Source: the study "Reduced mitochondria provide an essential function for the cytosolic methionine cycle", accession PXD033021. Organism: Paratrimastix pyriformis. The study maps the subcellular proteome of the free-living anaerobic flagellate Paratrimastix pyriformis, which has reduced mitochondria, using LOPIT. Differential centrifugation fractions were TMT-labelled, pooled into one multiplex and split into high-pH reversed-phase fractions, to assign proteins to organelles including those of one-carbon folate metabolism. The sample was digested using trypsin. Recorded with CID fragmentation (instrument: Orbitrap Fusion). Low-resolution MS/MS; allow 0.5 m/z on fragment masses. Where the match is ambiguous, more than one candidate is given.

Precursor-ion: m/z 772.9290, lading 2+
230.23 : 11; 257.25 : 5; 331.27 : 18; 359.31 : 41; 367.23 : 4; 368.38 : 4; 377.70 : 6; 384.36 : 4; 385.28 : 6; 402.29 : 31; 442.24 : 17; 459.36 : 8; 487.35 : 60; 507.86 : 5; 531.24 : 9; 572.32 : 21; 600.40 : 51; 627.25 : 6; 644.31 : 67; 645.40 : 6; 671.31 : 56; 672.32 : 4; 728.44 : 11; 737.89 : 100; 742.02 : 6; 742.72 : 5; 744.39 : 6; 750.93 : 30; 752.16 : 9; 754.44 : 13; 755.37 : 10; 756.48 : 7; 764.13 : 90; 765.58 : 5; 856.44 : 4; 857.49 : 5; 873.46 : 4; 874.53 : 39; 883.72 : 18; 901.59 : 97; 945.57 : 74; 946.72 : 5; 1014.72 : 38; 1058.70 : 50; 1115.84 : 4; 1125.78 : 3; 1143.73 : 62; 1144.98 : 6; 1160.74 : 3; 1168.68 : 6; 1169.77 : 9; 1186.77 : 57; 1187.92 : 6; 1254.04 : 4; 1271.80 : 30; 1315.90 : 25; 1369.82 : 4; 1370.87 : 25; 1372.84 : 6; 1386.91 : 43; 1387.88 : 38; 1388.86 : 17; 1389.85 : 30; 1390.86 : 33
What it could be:
1. [TMT6plex]-EQLATELEQVR | very strong, 99%
PTMs: a TMT 6/10/11-plex tag on the N-terminus; Cleavages seen: 9 of 10; Protein's organism: Paratrimastix pyriformis; Precursor neutral mass: 1543.843 Da; Order not fixed by the main ion series: T5-E6
Matched peaks: 257.25 (y2-NH3), 331.27 (a1), 359.31 (b1), 384.36 (y3-H2O), 385.28 (y3-NH3), 402.29 (y3), 459.36 (a2), 487.35 (b2), 531.24 (y4), 572.32 (a3), 600.40 (b3), 644.31 (y5), 645.40 (y5 isotope), 754.44 (b5-H2O), 764.13 (p-H2O^2), 857.49 (y7-NH3), 874.53 (y7), 901.59 (b6), 945.57 (y8), 946.72 (y8 isotope), 1014.72 (b7), 1058.70 (y9), 1125.78 (b8-H2O), 1143.73 (b8), 1168.68 (y10-H2O), 1169.77 (y10-NH3), 1186.77 (y10), 1187.92 (y10 isotope), 1271.80 (b9), 1370.87 (b10)